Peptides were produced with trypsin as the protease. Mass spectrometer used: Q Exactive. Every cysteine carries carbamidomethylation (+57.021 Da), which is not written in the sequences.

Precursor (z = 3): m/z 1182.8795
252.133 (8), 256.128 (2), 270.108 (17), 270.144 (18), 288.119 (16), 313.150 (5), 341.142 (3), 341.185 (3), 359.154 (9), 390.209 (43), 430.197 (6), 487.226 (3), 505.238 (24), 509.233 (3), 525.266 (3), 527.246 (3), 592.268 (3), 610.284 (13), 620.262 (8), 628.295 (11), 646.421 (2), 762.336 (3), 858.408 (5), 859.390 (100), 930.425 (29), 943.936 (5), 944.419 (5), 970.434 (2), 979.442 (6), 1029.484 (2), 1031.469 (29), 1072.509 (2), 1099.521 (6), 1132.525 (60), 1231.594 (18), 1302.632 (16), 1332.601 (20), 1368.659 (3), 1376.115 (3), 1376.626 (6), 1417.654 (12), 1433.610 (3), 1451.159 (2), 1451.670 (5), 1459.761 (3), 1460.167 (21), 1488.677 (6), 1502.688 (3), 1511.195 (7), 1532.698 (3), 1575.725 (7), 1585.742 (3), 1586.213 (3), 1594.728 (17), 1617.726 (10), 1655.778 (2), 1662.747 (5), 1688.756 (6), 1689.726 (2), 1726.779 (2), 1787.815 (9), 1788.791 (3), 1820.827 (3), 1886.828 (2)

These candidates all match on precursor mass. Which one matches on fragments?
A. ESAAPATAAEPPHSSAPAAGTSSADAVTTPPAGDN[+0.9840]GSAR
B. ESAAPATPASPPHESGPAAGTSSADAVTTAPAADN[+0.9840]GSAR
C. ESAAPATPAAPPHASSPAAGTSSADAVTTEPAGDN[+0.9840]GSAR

ESAAPATPASPPHESGPAAGTSSADAVTTAPAADN[+0.9840]GSAR, choice B. Matched b and y ions stand at 9 for A, 26 for B and 11 for C.

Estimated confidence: almost certain
Peaks accounted for: 252.133 int PAT-H2O, 256.128 int PAS, 270.108 b3-H2O, 270.144 int PAT, 288.119 b3, 313.150 int SGPA, 341.142 b4-H2O, 359.154 b4, 390.209 y4, 430.197 y9++, 487.226 y5-H2O, 505.238 y5, 509.233 b6-H2O, 525.266 int PATPAS, 527.246 b6, 610.284 b7-H2O, 620.262 y6, 628.295 b7, 762.336 y8, 859.390 y9, 930.425 y10, 1031.469 y11, 1132.525 y12, 1231.594 y13, 1302.632 y14, 1332.601 y29++, 1376.115 y30++, 1376.626 y30++ 13C, 1417.654 y15, 1451.159 y32-H2O++, 1451.670 y32-NH3++, 1460.167 y32++, 1488.677 y16, 1575.725 y17, 1585.742 y35-H2O++, 1586.213 y35-NH3++, 1594.728 y35++, 1655.778 b18, 1662.747 y18, 1726.779 b19, 1820.827 y20